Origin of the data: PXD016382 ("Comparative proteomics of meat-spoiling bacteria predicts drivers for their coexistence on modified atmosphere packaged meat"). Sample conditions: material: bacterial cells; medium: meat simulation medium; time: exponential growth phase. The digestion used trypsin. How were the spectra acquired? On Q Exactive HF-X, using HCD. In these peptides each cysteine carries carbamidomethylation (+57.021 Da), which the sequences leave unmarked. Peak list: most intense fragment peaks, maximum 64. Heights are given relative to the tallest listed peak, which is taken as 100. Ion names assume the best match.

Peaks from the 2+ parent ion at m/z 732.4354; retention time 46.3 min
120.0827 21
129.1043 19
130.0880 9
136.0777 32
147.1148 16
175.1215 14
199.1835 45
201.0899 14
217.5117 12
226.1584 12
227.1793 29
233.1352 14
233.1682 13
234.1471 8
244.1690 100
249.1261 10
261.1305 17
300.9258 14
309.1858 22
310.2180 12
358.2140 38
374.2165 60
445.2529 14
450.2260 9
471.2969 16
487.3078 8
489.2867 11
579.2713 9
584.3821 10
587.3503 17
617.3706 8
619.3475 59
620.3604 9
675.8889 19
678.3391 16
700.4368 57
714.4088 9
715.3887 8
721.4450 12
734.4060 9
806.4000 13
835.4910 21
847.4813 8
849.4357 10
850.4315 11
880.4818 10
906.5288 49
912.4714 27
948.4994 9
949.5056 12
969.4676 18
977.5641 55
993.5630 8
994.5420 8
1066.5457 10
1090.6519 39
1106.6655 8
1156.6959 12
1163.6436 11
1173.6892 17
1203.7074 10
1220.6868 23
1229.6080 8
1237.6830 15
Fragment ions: 147.1148 is y1 +K; 244.1690 is y2 +P; 358.2140 is y3 +N; 471.2969 is y4 +L; 584.3821 is y5 +I; 721.4450 is y6 +H; 835.4910 is y7 +N; 906.5288 is y8 +A; 977.5641 is y9 +A; 489.2867 is y9²⁺; 1090.6519 is y10 +L; 1237.6830 is y11 +M[+15.9949]; 619.3475 is y11²⁺; 675.8889 is y12²⁺ +L; 227.1793 is b2 +IL; 374.2165 is b3 +M[+15.9949]; 487.3078 is b4 +L; 880.4818 is b8; 993.5630 is b9 +I; 1106.6655 is b10 +L; 1220.6868 is b11 +N; 129.1043 is y1-H2O; 130.0880 is y1-NH3; 226.1584 is y2-H2O; 445.2529 is y8-NH3²⁺; 1173.6892 is y11-CH4SO; 587.3503 is y11-CH4SO²⁺; 310.2180 is b3-CH4SO; 1156.6959 is b11-CH4SO; 199.1835 is a2; 700.4368 is prec-CH4SO²⁺; 233.1352 is LM[+15.9949]-CO internal; 261.1305 is LM[+15.9949] internal
First choice: ILM[+15.9949]LAANHILNPK
Assignment confidence: 99%
Alternative assignments: none
Formula: C66H114N18O17S; Theoretical neutral mass: 1462.8330 Da; Precursor error: +15.9 ppm; Intensity explained: 69%; Backbone bonds with an ion: 12 of 12; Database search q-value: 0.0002; From protein: DNA-directed RNA polymerase subunit beta' (rpoC, P77839); Protein positions: 471-483; Protein's organism: Brochothrix thermosphacta
Looks chimeric with: MELRPDLGPGYYQVESESK [z=3] - 234.1471 is y2; 450.2260 is y4; 579.2713 is y5; 678.3391 is y6; 806.4000 is y7; 912.4714 is b8; 969.4676 is y8; 1066.5457 is b10; 1229.6080 is b11